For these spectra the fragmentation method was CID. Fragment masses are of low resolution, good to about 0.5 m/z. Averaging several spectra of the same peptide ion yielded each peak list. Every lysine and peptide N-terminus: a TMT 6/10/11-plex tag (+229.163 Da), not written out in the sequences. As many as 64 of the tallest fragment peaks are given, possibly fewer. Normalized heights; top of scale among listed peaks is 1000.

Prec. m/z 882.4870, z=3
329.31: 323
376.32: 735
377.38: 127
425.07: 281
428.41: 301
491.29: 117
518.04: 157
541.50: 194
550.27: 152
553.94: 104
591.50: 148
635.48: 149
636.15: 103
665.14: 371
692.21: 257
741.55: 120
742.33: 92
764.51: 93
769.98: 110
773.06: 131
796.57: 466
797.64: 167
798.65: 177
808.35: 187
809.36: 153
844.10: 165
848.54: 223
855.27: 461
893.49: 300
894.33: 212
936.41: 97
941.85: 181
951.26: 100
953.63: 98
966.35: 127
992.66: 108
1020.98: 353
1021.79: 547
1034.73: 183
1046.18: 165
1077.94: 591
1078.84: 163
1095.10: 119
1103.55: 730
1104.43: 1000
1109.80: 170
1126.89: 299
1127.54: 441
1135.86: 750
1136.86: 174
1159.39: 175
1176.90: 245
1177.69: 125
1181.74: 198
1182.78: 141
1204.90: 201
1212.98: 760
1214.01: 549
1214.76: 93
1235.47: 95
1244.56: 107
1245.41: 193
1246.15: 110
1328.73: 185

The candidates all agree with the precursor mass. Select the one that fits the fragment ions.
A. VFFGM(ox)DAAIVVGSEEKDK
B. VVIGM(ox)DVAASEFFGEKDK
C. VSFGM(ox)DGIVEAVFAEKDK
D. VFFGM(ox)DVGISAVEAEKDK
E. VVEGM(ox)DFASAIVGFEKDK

B, which is VVIGM(ox)DVAASEFFGEKDK.

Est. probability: 0.99
Peak assignments: 1135.86 is b17^2, 376.32 is y1, 1077.94 is b16^2, 665.14 is y7^2, 329.31 is b1, 428.41 is b2, 893.49 is y12^2, 425.07 is y3^2, 848.54 is y3, 1181.74 is y6, 541.50 is b3, 808.35 is y10^2, 1328.73 is y7, 1034.73 is y5, 1159.39 is y17^2, 1109.80 is y16^2, 844.10 is y11^2, 518.04 is y5^2, 591.50 is y6^2, 1182.78 is y6 isotope, 773.06 is y9^2, 377.38 is y1 isotope, 491.29 is y2, 951.26 is y13^2